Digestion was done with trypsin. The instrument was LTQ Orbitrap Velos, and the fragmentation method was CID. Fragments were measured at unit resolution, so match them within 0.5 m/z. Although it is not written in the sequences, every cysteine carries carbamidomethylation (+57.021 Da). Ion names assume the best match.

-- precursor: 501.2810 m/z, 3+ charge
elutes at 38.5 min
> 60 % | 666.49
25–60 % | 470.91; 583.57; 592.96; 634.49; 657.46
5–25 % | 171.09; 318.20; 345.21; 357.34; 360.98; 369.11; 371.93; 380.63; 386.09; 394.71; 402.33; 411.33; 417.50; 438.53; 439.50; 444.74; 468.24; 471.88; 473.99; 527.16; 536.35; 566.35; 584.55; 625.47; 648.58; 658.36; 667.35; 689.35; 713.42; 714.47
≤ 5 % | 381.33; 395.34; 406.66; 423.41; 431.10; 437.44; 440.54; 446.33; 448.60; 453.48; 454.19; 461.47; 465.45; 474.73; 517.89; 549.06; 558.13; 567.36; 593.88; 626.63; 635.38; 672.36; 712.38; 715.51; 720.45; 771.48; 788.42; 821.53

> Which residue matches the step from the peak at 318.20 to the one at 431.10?
The spacing of 112.90 matches leucine or isoleucine (L/I), whose residue mass is 113.08.

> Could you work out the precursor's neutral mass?
The value is 1500.821 Da, the product of (m/z − 1.00728) and 3.

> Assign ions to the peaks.
666.49 → y11 2+
657.46 → y11-H2O 2+
592.96 → y10 2+
583.57 → y5
470.91 → y8-H2O 2+
444.74 → y11 3+
536.35 → y9 2+
584.55 → y5 iso1
566.35 → y5-NH3
411.33 → y7 2+
318.20 → b3
369.11 → y3
171.09 → b2
821.53 → y7
431.10 → b4
720.45 → y6

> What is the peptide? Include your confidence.
AVM[Oxidation]LLHTHTITSR[Label:13C(6)] (confidence 99%)